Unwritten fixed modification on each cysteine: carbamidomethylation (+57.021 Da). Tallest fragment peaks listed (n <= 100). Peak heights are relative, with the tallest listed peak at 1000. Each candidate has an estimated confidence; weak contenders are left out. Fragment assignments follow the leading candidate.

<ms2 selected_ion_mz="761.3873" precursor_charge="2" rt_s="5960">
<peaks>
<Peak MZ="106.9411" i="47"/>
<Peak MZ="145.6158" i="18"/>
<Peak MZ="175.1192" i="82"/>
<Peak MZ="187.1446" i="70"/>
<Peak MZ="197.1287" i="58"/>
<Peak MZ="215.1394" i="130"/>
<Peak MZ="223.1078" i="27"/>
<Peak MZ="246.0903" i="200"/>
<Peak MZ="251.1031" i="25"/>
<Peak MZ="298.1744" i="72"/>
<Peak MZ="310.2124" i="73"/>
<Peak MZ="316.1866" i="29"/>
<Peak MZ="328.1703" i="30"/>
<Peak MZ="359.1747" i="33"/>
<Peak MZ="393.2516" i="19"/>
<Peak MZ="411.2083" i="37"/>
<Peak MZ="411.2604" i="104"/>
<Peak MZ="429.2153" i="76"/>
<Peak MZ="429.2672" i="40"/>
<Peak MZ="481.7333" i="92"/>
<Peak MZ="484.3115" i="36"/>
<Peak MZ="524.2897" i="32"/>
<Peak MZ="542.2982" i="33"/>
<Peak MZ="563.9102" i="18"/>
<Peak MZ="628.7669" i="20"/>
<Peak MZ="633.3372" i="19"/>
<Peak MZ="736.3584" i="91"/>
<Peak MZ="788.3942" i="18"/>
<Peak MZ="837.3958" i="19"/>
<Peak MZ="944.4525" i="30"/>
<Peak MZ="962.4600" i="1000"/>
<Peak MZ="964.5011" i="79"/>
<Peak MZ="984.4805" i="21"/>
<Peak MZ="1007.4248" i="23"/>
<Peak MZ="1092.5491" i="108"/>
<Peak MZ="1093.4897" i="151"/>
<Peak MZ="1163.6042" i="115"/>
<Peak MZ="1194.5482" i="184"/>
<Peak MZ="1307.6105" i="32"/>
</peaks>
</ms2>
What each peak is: y1 +R (175.12); y6 (736.36); y8 +PE (962.46); y8^2 (481.73); y9 +M (1093.49); y10 +T (1194.55); y11 +L (1307.61); b2 +LT (215.14); b4 +LT (429.27); y8-H2O (944.45); b2-H2O (197.13); b3-H2O (310.21); b4-H2O (411.26); b5-H2O (542.30); a2 (187.14); internal-TLT-H2O (298.17); internal-TLT (316.19)
Suggested sequence: LTLTMPETMSIER
Estimated confidence: firm, 99%
Modified residues: none | Chemical formula: C64H112N16O22S2 | Theoretical neutral mass: 1520.7579 Da | Precursor error: +1.4 ppm | Intensity explained: 69% | Bonds covered: 6 of 12 | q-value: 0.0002 | Species: Escherichia coli | Measured neutral mass: 1520.760 Da

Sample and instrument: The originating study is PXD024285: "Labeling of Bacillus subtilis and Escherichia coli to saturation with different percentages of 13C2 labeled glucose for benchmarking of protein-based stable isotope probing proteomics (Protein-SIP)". Species in the dataset: Escherichia coli and Bacillus subtilis subsp. subtilis 6051-HGW. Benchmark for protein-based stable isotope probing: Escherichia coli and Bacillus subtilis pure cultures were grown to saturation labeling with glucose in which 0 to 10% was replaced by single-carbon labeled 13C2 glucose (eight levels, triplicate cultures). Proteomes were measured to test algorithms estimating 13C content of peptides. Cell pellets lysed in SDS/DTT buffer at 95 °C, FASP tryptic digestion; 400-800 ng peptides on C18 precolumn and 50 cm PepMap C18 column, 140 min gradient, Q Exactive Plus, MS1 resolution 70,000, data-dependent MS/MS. Experimental condition: strain: K12; material: cells; medium: M9 minimal medium with glucose; treatment: glucose-2-13C labeling; dose: 0% 13C2 glucose (natural abundance). Proteins were subjected to digestion with trypsin. Spectra were acquired by HCD fragmentation; the instrument was Q Exactive Plus.